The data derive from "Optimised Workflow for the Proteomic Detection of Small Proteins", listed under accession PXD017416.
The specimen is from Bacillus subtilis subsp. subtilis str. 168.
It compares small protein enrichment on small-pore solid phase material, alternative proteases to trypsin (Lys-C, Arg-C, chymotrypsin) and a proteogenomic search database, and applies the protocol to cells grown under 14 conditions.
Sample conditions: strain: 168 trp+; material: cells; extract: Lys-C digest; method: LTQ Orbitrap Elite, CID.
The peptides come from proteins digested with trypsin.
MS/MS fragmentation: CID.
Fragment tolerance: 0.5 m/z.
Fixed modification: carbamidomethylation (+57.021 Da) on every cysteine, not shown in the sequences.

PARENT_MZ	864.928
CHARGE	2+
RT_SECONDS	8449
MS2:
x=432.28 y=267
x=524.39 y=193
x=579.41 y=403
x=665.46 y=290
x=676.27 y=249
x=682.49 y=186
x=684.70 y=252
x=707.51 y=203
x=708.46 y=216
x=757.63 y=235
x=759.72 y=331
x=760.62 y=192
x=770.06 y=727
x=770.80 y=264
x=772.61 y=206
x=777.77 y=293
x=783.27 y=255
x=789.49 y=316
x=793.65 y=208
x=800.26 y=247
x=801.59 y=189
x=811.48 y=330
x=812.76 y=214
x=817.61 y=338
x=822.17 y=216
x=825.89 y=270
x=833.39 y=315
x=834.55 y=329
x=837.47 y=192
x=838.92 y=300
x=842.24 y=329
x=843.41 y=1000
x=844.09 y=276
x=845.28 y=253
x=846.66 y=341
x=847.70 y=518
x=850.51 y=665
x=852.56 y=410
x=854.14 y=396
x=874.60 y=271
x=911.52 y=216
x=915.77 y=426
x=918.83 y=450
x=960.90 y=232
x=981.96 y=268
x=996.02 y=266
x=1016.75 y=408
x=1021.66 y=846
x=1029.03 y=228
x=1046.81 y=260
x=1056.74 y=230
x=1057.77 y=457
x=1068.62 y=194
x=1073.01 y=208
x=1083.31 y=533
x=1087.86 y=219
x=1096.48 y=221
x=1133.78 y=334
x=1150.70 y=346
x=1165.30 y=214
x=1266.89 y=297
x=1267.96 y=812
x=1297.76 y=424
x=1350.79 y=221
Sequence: (carb)-FQLFEM(ox)PSETVLTK
Estimated probability: 40%
Interpreted peaks: y9 (1021.66), y13 2+ (770.06), y11 (1297.76), b4 (579.41), y10 (1150.70), y7 (777.77), y8 (874.60), b3 (432.28), b11-H2O (1350.79), b5 (708.46), b6-H2O (837.47)